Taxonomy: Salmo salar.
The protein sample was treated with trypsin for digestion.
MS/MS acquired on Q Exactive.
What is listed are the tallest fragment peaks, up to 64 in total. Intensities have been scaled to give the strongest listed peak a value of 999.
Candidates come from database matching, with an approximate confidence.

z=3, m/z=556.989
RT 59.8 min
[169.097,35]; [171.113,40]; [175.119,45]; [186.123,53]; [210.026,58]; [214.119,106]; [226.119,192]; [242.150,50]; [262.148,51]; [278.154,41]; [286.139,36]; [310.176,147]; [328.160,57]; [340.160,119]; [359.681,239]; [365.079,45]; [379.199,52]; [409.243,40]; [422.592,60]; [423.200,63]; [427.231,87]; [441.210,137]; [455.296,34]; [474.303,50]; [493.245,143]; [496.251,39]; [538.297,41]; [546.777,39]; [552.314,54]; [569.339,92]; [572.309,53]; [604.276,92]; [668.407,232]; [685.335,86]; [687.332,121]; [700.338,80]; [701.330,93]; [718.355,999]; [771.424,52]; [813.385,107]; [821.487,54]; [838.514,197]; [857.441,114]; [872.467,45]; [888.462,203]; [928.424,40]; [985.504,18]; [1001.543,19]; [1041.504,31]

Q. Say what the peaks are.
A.
* 278.154 = y2+
* 379.199 = y3+
* 493.245 = y4+
* 718.355 = y6+
* 359.681 = y6++
* 888.462 = y8+
* 1001.543 = y9+
* 455.296 = b4+
* 569.339 = b5+
* 668.407 = b6+
* 838.514 = b8+
* 604.276 = y5-NH3+
* 700.338 = y6-H2O+
* 701.330 = y6-NH3+
* 552.314 = b5-NH3+
* 821.487 = b8-NH3+
* 171.113 = int(IG)
* 186.123 = int(NV-CO)
* 214.119 = int(NV)
* 226.119 = int(PQ)
* 328.160 = int(NVN)
* 340.160 = int(PQN)
* 427.231 = int(NVNV)
* 441.210 = int(PQNT)

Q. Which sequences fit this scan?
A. IKNVNVIGIPQNTMK
Est. probability: 99%
Also possible: n/a

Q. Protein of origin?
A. Complement factor H (cfhl5, A0ABM3CBB4), residues 234 to 248.

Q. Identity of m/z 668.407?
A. The peak at m/z 668.407 comes from b6+, that is, the first 6 residues (IKNVNV), charge 1+.

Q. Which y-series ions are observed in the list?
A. y2, y3, y4, y6, y8 and y9.